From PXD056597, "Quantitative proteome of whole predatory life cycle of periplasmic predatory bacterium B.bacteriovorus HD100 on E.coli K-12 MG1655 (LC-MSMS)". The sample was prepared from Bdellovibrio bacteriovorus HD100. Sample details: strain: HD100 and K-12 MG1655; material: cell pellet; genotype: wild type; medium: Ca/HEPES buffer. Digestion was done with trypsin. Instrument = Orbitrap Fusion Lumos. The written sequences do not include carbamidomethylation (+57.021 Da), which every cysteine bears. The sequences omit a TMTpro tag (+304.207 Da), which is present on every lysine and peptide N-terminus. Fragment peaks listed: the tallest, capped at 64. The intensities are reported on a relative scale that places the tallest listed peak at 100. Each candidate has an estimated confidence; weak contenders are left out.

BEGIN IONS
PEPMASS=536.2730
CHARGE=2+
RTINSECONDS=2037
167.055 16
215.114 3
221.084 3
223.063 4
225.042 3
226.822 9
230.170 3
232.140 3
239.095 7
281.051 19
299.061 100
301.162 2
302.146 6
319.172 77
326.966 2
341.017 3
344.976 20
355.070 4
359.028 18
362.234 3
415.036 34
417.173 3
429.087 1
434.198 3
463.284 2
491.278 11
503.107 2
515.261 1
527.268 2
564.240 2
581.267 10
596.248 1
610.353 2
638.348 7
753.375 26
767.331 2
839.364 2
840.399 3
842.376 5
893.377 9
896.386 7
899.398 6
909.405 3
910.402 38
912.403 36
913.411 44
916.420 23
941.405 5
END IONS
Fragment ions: 232.140: y2 | 319.172: y3 | 434.198: y4 | 581.267: y5 | 362.234: b1 | 491.278: b2 | 638.348: b3 | 753.375: b4 | 840.399: b5 | 215.114: y2-NH3 | 301.162: y3-H2O | 302.146: y3-NH3 | 417.173: y4-NH3 | 564.240: y5-NH3 | 463.284: a2 | 610.353: a3 | 527.268: precursor-H2O^2
Assignment: GEFDSGR [almost certain]
Modifications: only the fixed ones | Formula: C39[13C]7H71N11[15N]2O16 | Calculated monoisotopic mass: 1070.5317 Da | Mass error: -0.3 ppm | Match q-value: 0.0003 | Organism: Bdellovibrio bacteriovorus | Order not shown by the fragments: G6-R7